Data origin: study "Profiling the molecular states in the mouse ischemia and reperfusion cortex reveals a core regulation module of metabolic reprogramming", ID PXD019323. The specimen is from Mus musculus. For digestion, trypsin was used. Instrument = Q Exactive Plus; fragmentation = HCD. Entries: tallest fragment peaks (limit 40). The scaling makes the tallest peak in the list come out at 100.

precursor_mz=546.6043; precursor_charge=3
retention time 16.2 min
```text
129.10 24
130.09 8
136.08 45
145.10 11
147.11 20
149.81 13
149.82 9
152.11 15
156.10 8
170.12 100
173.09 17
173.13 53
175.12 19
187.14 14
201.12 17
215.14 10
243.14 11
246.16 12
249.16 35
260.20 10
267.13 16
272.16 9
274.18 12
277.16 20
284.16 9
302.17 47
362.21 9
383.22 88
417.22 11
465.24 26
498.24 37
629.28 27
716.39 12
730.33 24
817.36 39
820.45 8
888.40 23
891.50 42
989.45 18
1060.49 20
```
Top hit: SK(hib)YLATASTMDHAR
Confidence: fairly confident
Other possibilities: none
Matched intensity: 56%; Species: Mus musculus; Observed mass: 1636.791 Da; Residues whose order the peaks leave open: S1-K2
Peaks accounted for:
```text
129.10 24 = unknown
130.09 8 = unknown
136.08 45 = imm Y
145.10 11 = internal AT-CO
147.11 20 = unknown
149.81 13 = unknown
149.82 9 = unknown
152.11 15 = unknown
156.10 8 = unknown
170.12 100 = unknown
173.09 17 = internal AT
173.13 53 = unknown
175.12 19 = y1
187.14 14 = unknown
201.12 17 = unknown
215.14 10 = unknown
243.14 11 = unknown
246.16 12 = y2
249.16 35 = internal YL-CO
260.20 10 = unknown
267.13 16 = unknown
272.16 9 = unknown
274.18 12 = a2
277.16 20 = internal YL
284.16 9 = b2-H2O
302.17 47 = b2
362.21 9 = unknown
383.22 88 = y3
417.22 11 = unknown
465.24 26 = b3
498.24 37 = y4
629.28 27 = y5
716.39 12 = unknown
730.33 24 = y6
817.36 39 = y7
820.45 8 = unknown
888.40 23 = y8
891.50 42 = unknown
989.45 18 = y9
1060.49 20 = y10
```